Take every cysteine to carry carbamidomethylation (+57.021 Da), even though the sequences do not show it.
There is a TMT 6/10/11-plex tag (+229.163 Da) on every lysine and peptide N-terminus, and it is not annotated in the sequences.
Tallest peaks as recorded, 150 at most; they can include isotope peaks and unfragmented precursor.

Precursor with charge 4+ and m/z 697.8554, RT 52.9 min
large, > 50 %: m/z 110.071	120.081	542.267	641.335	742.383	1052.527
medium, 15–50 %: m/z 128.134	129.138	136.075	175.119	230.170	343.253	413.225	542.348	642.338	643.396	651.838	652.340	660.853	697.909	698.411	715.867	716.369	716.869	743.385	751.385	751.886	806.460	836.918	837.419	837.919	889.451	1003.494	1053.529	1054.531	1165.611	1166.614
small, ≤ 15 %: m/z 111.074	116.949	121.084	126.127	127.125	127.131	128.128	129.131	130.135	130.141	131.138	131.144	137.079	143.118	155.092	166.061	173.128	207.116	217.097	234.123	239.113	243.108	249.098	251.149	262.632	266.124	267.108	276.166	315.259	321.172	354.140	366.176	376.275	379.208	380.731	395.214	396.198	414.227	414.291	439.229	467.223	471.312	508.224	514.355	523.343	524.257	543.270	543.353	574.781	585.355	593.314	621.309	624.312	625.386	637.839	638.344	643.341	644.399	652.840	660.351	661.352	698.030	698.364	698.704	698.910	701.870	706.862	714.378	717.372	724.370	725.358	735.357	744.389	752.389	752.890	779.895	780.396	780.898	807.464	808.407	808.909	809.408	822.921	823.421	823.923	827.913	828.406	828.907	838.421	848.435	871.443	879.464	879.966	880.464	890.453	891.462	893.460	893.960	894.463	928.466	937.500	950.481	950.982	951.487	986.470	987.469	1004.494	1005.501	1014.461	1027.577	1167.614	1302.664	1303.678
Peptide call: LAGATYMDIHQAGGGINFTVEHTR
Estimated confidence: 0.99
Molecular formula: C119[13C]4H191N34[15N]O37S
Theoretical neutral mass: 2787.3965 Da
Mass error: -1.4 ppm
Protein: Probable imidazolonepropionase (Amdhd1, Q9DBA8)
Organism: Mus musculus
Precursor neutral mass: 2787.392 Da
Order not fixed by the main ion series: none
What each peak is: {"110.071": "H immonium", "111.074": "H immonium 13C", "120.081": "F immonium", "121.084": "F immonium 13C", "126.127": "reporter ion", "127.125": "reporter ion", "127.131": "reporter ion", "128.128": "reporter ion", "128.134": "reporter ion", "129.131": "reporter ion", "129.138": "reporter ion", "130.135": "reporter ion", "130.141": "reporter ion", "131.138": "reporter ion", "131.144": "reporter ion", "136.075": "Y immonium", "137.079": "Y immonium 13C", "175.119": "y1", "207.116": "y3^2", "230.170": "whole tag", "239.113": "int. HT", "243.108": "int. AGGG", "249.098": "int. EH-H2O", "251.149": "int. IH", "262.632": "y4-H2O^2", "266.124": "int. HQ", "267.108": "int. EH", "276.166": "y2", "315.259": "a1", "321.172": "y5^2", "343.253": "b1", "366.176": "int. DIH", "379.208": "int. IHQ", "395.214": "y3-H2O", "396.198": "y3-NH3", "413.225": "y3", "414.227": "y3 13C", "414.291": "b2", "467.223": "int. TVEH", "471.312": "b3", "514.355": "a4", "524.257": "y4-H2O", "542.267": "y4", "542.348": "b4", "543.270": "y4 13C", "543.353": "b4 13C", "624.312": "y5-NH3", "625.386": "b5-H2O", "641.335": "y5", "642.338": "y5 13C", "643.341": "y5 13C2", "643.396": "b5", "644.399": "b5 13C", "651.838": "b10^2", "652.340": "b10^2 13C", "652.840": "b10^2 13C2", "706.862": "b11-H2O^2", "715.867": "b11^2", "716.369": "b11^2 13C", "716.869": "b11^2 13C2", "717.372": "b11^2 13C3", "724.370": "y6-H2O", "725.358": "y6-NH3", "735.357": "y14-NH3^2", "742.383": "y6", "743.385": "y6 13C", "744.389": "y6 13C2", "751.385": "b12^2", "751.886": "b12^2 13C", "752.389": "b12^2 13C2", "752.890": "b12^2 13C3", "779.895": "b13^2", "780.396": "b13^2 13C", "780.898": "b13^2 13C2", "806.460": "b6", "807.464": "b6 13C", "808.407": "b14^2", "808.909": "b14^2 13C", "809.408": "b14^2 13C2", "827.913": "b15-H2O^2", "828.406": "b15-NH3^2", "828.907": "b15-NH3^2 13C", "836.918": "b15^2", "837.419": "b15^2 13C", "837.919": "b15^2 13C2", "838.421": "b15^2 13C3", "871.443": "y7-H2O", "889.451": "y7", "890.453": "y7 13C", "891.462": "y7 13C2", "893.460": "b16^2", "893.960": "b16^2 13C", "894.463": "b16^2 13C2", "937.500": "b7", "950.481": "b17^2", "950.982": "b17^2 13C", "951.487": "b17^2 13C2", "986.470": "y8-NH3", "987.469": "y8-NH3 13C", "1003.494": "y8", "1004.494": "y8 13C", "1005.501": "y8 13C2", "1052.527": "b8", "1053.529": "b8 13C", "1054.531": "b8 13C2", "1165.611": "b9", "1166.614": "b9 13C", "1167.614": "b9 13C2", "1302.664": "b10", "1303.678": "b10 13C"}

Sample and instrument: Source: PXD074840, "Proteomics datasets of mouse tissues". The sample analysed here came from Mus musculus. Recorded for this sample: strain: C57BL/6N; sex: male and female mixed in TMT set. Digestion: trypsin. Recorded with HCD fragmentation (instrument: Orbitrap Exploris 240).